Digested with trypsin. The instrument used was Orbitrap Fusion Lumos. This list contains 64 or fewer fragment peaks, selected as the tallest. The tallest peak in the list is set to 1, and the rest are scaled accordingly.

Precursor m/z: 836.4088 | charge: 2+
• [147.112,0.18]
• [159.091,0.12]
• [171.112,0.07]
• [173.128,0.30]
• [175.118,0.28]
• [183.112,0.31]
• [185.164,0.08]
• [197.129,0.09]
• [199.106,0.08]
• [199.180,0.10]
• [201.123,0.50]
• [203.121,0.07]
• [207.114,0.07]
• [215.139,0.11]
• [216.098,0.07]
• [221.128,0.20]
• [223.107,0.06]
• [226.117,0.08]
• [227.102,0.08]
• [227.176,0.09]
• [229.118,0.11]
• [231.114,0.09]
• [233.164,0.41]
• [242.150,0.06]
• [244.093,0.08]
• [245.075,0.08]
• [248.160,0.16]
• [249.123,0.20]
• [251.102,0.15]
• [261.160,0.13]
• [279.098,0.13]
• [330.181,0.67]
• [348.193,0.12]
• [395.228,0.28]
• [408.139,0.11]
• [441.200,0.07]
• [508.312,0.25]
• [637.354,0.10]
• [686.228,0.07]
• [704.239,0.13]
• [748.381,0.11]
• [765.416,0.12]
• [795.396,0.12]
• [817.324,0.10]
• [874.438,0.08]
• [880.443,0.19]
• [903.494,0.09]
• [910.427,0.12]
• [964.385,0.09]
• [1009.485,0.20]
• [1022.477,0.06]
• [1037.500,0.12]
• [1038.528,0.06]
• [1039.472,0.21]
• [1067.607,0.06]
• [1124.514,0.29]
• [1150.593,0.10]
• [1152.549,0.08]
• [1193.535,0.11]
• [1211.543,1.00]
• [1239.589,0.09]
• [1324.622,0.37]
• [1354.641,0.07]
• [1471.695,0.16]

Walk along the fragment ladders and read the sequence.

Since the precursor at m/z 836.4088 has charge 2+, its neutral mass is 1670.803 Da.

y series | from C-terminus | start H2O + H+ (19.018):
y1 147.112: +128.094 = K
y2 248.160: +101.048 = T
y3 395.228: +147.068 = F
y4 508.312: +113.084 = L/I
y5 637.354: +129.042 = E
y6 765.416: +128.062 = Q
y7 880.443: +115.027 = D
y8 1009.485: +129.042 = E
y9 1124.514: +115.029 = D
y10 1211.543: +87.029 = S
y11 1324.622: +113.079 = L/I
y12 1471.695: +147.073 = F
The last y ion falls 200.12 short of MH+, which corresponds to a gap that may be L/I + S, or T + V (this step gives no order)

For the b series, read from the N-terminus and start from a proton (1.007):
b2 201.123: +200.116 = a gap that may be L/I + S, or T + V (this step gives no order)
b3 348.193: +147.070 = F

Partial sequence: [gap 200.116]FLSDEDQELFTK. Mass does not tell L from I, so L stands for either.

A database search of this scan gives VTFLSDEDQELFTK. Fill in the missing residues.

- VT: calculated 200.116, observed 200.116
Its calculated mass is 1670.804 Da, and the precursor gives 1670.803.

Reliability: 99%
Labelled peaks:
1211.543,y10
330.181,b3-H2O
201.123,b2
233.164,int(FL-CO)
1324.622,y11
183.112,b2-H2O
173.128,a2
1124.514,y9
395.228,y3
508.312,y4
221.128,int(TF-CO)
1009.485,y8
249.123,int(TF)
880.443,y7
147.112,y1
248.160,y2
1471.695,y12
261.160,int(FL)
765.416,y6
348.193,b3
748.381,y6-NH3
1193.535,y10-H2O
637.354,y5
231.114,int(TF-H2O)
244.093,int(DQ)
245.075,int(DE)
216.098,int(DQ-CO)